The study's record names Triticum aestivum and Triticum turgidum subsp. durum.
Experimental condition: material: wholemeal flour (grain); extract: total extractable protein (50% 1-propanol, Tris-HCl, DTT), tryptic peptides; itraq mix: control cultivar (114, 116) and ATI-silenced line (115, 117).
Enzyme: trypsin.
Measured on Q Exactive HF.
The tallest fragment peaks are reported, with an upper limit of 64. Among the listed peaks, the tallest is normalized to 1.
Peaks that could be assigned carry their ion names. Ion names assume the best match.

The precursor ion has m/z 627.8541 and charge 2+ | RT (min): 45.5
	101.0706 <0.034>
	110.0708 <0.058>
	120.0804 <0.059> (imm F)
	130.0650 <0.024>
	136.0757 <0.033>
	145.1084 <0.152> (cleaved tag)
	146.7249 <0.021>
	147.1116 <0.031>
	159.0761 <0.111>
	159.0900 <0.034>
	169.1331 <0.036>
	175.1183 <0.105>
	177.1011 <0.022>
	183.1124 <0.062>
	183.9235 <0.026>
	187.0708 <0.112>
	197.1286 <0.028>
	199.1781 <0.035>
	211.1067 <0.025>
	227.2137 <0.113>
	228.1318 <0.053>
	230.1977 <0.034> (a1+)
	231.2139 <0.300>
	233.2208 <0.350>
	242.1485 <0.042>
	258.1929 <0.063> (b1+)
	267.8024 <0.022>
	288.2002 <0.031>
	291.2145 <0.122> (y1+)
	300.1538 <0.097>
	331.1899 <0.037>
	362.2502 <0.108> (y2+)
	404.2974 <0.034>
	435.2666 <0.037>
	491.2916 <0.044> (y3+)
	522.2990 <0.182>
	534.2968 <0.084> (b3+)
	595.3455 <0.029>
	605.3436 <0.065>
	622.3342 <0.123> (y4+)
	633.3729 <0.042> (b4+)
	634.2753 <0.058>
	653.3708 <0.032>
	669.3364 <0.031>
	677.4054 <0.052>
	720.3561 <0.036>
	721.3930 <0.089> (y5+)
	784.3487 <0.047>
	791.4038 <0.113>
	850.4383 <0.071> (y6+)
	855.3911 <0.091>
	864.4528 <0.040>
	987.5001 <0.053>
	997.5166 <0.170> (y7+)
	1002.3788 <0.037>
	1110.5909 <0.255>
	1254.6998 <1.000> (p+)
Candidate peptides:
- (+144.10)-LFEVMEAK(+144.10)	near certain
Mods: an iTRAQ 4-plex tag on the N-terminus and an iTRAQ 4-plex tag on K8
Theoretical neutral mass: 1253.6933 Da
Precursor error: +0.3 ppm
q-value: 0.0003
Measured neutral mass: 1253.694 Da
Order not fixed by the main ion series: none